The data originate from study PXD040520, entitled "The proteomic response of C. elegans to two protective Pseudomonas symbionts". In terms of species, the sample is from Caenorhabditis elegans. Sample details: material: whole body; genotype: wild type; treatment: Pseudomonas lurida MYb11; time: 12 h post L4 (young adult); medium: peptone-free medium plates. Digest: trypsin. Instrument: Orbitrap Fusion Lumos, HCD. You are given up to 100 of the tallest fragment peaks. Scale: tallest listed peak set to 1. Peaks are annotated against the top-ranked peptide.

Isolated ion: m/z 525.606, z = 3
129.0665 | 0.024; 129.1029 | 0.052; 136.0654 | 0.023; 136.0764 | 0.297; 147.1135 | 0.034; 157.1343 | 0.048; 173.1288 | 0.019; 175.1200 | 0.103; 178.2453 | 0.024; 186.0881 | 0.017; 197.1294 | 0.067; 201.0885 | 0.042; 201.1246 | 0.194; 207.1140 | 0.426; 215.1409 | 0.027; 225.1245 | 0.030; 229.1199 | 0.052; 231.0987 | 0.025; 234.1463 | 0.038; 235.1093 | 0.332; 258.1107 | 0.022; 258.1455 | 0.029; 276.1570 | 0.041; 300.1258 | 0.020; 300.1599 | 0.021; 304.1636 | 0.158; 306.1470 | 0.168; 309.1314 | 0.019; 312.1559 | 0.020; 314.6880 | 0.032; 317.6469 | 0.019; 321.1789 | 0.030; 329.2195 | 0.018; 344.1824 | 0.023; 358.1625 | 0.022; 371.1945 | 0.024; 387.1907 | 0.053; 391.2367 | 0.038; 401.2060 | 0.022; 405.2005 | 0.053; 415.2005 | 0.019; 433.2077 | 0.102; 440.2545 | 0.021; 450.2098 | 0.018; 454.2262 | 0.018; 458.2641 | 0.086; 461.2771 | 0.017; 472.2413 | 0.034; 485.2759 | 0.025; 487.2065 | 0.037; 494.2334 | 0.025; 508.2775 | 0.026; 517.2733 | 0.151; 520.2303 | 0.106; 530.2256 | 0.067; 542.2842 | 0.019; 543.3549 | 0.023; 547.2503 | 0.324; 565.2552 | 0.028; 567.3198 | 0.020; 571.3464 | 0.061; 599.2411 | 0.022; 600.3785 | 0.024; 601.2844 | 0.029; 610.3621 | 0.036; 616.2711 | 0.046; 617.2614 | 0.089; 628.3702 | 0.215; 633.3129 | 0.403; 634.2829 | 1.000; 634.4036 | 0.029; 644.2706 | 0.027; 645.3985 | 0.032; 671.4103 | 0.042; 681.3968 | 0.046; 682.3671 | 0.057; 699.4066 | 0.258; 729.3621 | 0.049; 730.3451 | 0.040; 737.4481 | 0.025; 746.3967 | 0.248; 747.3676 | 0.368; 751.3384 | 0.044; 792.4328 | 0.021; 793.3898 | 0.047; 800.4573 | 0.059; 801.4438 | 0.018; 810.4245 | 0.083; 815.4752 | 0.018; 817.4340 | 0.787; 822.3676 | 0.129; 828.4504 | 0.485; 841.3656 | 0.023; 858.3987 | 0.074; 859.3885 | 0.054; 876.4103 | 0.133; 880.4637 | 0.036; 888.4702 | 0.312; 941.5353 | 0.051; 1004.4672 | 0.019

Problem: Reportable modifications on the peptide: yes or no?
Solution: None to report.

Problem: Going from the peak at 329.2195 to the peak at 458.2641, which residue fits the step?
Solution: The interval measures 129.0446 and matches glutamate (E), residue mass 129.0426.

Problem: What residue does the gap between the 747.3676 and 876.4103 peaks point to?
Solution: The step is 129.0427; glutamate (E) has residue mass 129.0426 and matches it.

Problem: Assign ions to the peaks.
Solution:
175.1200 → y1
304.1636 → y2
433.2077 → y3
547.2503 → y4
634.2829 → y5
317.6469 → y5 2+
747.3676 → y6
876.4103 → y7
1004.4672 → y9
329.2195 → b3
458.2641 → b4
571.3464 → b5
628.3702 → b6
314.6880 → b6 2+
699.4066 → b7
828.4504 → b8
941.5353 → b9
415.2005 → y3-H2O
530.2256 → y4-NH3
616.2711 → y5-H2O
617.2614 → y5-NH3
309.1314 → y5-NH3 2+
729.3621 → y6-H2O
730.3451 → y6-NH3
858.3987 → y7-H2O
859.3885 → y7-NH3
440.2545 → b4-H2O
610.3621 → b6-H2O
681.3968 → b7-H2O
543.3549 → a5
600.3785 → a6
671.4103 → a7
800.4573 → a8
129.0665 → internal GA
173.1288 → internal VT-CO
201.0885 → internal AE
201.1246 → internal VT
231.0987 → internal TE
258.1107 → internal GAE
300.1599 → internal ELG
344.1824 → internal TEL
371.1945 → internal ELGA
401.2060 → internal TELG

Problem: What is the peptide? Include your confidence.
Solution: KVTELGAELSNEER (secure)

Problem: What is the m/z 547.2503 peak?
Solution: m/z 547.2503: y4, the last 4 residues (NEER), charge 1+.

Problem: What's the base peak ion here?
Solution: The ion at m/z 634.2829 is y5, corresponding to the last 5 residues (SNEER), charge 1+.